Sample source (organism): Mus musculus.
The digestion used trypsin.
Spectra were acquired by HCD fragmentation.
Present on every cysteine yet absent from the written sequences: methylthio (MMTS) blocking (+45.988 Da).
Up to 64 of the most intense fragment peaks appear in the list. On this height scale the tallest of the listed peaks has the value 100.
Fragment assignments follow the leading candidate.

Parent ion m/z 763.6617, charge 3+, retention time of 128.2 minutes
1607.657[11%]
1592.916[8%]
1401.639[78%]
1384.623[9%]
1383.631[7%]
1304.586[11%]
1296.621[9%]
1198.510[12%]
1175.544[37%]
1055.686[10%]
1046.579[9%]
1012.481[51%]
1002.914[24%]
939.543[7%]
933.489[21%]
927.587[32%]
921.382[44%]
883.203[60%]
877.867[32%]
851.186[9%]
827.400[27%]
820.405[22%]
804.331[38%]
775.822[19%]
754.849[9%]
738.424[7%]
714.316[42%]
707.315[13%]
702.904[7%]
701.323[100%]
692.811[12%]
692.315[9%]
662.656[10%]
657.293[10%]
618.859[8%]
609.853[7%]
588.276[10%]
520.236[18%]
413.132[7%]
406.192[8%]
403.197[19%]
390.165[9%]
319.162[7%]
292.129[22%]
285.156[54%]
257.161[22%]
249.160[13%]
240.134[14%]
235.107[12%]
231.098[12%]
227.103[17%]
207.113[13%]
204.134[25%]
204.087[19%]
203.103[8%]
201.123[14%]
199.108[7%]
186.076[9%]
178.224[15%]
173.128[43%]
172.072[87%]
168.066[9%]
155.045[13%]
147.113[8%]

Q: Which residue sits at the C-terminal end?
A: K, lysine.

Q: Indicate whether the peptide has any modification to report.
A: None to report.

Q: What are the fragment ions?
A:
147.113 → y1 +K
204.134 → y2 +G
319.162 → y3 +D
406.192 → y4 +S
520.236 → y5 +N
657.293 → y6 +H
714.316 → y7 +G
827.400 → y8 +L
1012.481 → y10 +GQ
1175.544 → y11 +Y
588.276 → y11²⁺
1304.586 → y12 +E
1401.639 → y13 +P
701.323 → y13²⁺
775.822 → y14²⁺ +C
1607.657 → y15 +G
804.331 → y15²⁺
877.867 → y16²⁺ +F
921.382 → y17²⁺ +S
1002.914 → y18²⁺ +Y
172.072 → b2 +GN
285.156 → b3 +L
1383.631 → y13-H2O
1384.623 → y13-NH3
692.315 → y13-H2O²⁺
692.811 → y13-NH3²⁺
155.045 → b2-NH3
257.161 → a3
199.108 → int. PE-CO
207.113 → int. SF-CO
227.103 → int. PE
235.107 → int. SF
292.129 → int. SFG
390.165 → int. PEY

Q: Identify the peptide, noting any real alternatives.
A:
- GNLYSFGCPEYGQLGHNSDGK, confident, 99%

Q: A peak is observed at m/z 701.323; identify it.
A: m/z 701.323 is identified as y13²⁺, representing the last 13 residues (PEYGQLGHNSDGK), charge 2+.